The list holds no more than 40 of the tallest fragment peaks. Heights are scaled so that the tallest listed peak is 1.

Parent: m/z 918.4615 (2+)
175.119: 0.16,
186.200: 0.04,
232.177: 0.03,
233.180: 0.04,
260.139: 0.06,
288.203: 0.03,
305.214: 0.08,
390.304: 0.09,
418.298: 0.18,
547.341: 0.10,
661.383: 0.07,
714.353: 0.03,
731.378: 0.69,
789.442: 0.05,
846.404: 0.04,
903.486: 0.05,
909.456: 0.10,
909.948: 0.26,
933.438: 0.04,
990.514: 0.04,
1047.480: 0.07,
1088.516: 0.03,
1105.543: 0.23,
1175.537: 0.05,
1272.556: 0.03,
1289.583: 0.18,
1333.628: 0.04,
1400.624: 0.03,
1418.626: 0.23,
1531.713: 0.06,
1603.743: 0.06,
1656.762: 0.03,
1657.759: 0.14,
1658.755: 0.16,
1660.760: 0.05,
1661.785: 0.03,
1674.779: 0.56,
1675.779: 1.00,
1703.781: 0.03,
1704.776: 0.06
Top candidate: [TMTpro]-IENQNSDGGNNTIR - 99%
Molecular formula: C67[13C]7H123N23[15N]2O29 | Error: -0.5 ppm | Share of listed intensity explained: 55% | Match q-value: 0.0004 | Source protein: Zinc finger FYVE domain-containing protein 26 (Zfyve26, Q5DU37) | Position in protein: 878-891 | Observed mass: 1834.908 Da
Peak annotations: y_1 = 175.119, y_2 = 288.203, whole tag = 305.214, a_1 = 390.304, b_1 = 418.298, b_2 = 547.341, b_3 = 661.383, y_7-NH3 = 714.353, y_7 = 731.378, b_4 = 789.442, y_8 = 846.404, b_5 = 903.486, parent-H2O²⁺ = 909.456, parent-NH3²⁺ = 909.948, y_9 = 933.438, b_6 = 990.514, y_10 = 1047.480, b_7-NH3 = 1088.516, b_7 = 1105.543, y_11 = 1175.537, y_12-NH3 = 1272.556, y_12 = 1289.583, b_10 = 1333.628, y_13-H2O = 1400.624, y_13 = 1418.626

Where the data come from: Species: Mus musculus. Conditions of this sample: extract: streptavidin-enriched biotinylated proteins; fraction: fraction 1. The enzyme used for digestion was trypsin. Tandem mass spectra were obtained by HCD.